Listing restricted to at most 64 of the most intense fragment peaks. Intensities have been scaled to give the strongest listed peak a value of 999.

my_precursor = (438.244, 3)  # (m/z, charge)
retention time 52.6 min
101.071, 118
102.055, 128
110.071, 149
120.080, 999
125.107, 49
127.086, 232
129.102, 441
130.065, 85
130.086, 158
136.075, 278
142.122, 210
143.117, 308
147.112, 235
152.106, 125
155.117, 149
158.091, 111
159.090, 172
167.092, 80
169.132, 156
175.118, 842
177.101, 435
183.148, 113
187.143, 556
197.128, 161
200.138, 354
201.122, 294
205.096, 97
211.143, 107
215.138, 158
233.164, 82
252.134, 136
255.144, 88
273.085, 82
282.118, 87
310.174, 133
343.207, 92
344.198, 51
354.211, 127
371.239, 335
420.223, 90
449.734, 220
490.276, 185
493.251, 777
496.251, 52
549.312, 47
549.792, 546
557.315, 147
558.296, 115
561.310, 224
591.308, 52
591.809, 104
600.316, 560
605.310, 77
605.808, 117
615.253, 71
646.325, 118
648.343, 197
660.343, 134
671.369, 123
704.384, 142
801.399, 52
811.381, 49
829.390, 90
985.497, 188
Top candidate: LTLSH[Carbamidomethyl]FWPVR
Assignment confidence: probable
Modified residues: carbamidomethylation on H5 | Calculated monoisotopic mass: 1311.7088 Da | Matched intensity: 52% | Backbone bonds with an ion: 8 of 9 | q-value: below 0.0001 | From protein: H(+)-transporting two-sector ATPase (PTTT1_LOCUS9686, A0A8J9X105) | Protein's organism: Phaeodactylum tricornutum | Neutral mass: 1311.710 Da | Residues the ladder does not order: P8-V9
Fragment matches: 110.07 = immonium H, 120.08 = immonium F, 158.09 = y1-NH3, 159.09 = immonium W, 175.12 = y1, 187.14 = a2, 197.13 = b2-H2O, 201.12 = int. LS, 215.14 = b2, 282.12 = int. SH[Carbamidomethyl], 354.21 = y3-NH3, 371.24 = y3, 449.73 = y6++, 493.25 = y7++, 496.25 = int. TLSH[Carbamidomethyl], 549.79 = y8++, 557.32 = y4, 591.31 = y9-H2O++, 591.81 = y9-NH3++, 600.32 = y9++, 704.38 = y5, 985.50 = y7

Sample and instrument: Origin (species): Phaeodactylum tricornutum. Peptides were produced with trypsin as the protease. Source instrument: Q Exactive Plus.